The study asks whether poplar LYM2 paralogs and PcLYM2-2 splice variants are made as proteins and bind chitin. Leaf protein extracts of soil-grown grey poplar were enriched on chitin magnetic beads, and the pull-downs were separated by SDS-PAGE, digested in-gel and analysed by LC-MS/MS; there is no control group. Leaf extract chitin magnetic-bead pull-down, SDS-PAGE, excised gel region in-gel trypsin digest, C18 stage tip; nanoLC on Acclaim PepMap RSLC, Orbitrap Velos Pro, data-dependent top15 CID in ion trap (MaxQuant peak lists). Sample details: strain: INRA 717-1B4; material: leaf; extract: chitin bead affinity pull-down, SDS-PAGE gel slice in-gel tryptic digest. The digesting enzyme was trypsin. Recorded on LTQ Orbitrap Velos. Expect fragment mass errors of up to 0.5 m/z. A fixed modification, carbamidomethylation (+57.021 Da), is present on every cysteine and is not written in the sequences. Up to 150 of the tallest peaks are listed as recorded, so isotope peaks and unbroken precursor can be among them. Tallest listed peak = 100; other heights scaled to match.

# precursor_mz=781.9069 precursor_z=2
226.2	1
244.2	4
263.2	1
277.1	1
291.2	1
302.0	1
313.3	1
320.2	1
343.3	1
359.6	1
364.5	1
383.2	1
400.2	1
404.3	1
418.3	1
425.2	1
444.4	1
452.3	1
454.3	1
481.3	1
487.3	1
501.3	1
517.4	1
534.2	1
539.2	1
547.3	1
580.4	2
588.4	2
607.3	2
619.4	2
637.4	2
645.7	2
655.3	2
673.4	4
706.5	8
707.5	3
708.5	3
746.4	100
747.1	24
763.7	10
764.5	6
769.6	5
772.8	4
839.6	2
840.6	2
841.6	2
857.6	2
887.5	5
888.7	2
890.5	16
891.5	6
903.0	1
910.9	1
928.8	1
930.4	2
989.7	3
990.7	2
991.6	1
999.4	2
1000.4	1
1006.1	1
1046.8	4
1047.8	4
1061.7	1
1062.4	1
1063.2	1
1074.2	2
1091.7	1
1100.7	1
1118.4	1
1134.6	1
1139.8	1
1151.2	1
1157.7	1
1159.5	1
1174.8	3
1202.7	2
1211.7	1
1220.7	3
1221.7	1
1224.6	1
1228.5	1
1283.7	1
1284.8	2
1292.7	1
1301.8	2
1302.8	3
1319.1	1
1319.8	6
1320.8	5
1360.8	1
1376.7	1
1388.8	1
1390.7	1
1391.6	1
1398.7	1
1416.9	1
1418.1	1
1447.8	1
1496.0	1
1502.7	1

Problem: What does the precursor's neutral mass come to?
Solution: The expression (m/z − 1.00728) × 2 evaluates to 1561.799 Da.

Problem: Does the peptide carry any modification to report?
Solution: No reportable modification.

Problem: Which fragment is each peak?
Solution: 244.2 is y2 +PK, 619.4 is y5 +FEV, 706.5 is y6 +S, 890.5 is y8 +LA, 989.7 is y9 +V, 1046.8 is y10 +G, 1174.8 is y11 +Q, 645.7 is y12²⁺ +D, 673.4 is b7, 857.6 is b9 +LA, 1220.7 is b12 +SFE, 1319.8 is b13 +V, 655.3 is b7-H2O, 769.6 is b8-NH3, 840.6 is b9-NH3, 1302.8 is b13-NH3, 707.5 is y6 isotope, 891.5 is y8 isotope, 990.7 is y9 isotope, 1221.7 is b12 isotope, 1320.8 is b13 isotope

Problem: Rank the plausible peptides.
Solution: {"VSSDQGVLASFEVPK": "high, 99%"}

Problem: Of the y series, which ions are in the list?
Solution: y2, y5, y6, y8, y9, y10, y11 and y12.